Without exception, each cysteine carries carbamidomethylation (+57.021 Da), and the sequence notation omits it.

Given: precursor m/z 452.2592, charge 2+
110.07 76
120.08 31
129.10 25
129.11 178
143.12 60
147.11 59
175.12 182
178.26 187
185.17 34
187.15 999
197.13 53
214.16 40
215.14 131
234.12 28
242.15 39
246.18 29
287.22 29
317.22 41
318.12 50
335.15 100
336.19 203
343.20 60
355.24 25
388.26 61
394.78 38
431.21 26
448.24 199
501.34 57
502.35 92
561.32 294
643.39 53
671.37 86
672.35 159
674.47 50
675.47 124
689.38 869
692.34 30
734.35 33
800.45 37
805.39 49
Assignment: TIQILCR
Match confidence: 0.99
Elemental formula: C38H70N12O11S | Theoretical neutral mass: 902.5008 Da | Backbone bonds with an ion: 5 of 6 | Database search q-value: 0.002 | Protein match: ATP-dependent Clp protease, ATP-binding subunit protein (clpA, Q2K8Z3) | Precursor neutral mass: 902.504 Da
Assigned peaks: 175.12 (y1); 187.15 (a2); 197.13 (b2-H2O); 214.16 (internal IQ-CO); 215.14 (b2); 242.15 (internal IQ); 318.12 (y2-NH3); 335.15 (y2); 343.20 (b3); 355.24 (internal IQI); 431.21 (y3-NH3); 448.24 (y3); 561.32 (y4); 672.35 (y5-NH3); 689.38 (y5)

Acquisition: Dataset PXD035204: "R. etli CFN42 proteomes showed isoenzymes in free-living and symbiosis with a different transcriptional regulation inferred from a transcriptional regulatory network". The sample comes from Rhizobium etli CFN 42. Conditions of this sample: strain: CFN42; material: bacteroids from root nodules; setting: symbiosis with Phaseolus vulgaris; time: 18 days post-inoculation. The peptides result from digestion with trypsin. Fragmentation was carried out by HCD, with LTQ as the instrument.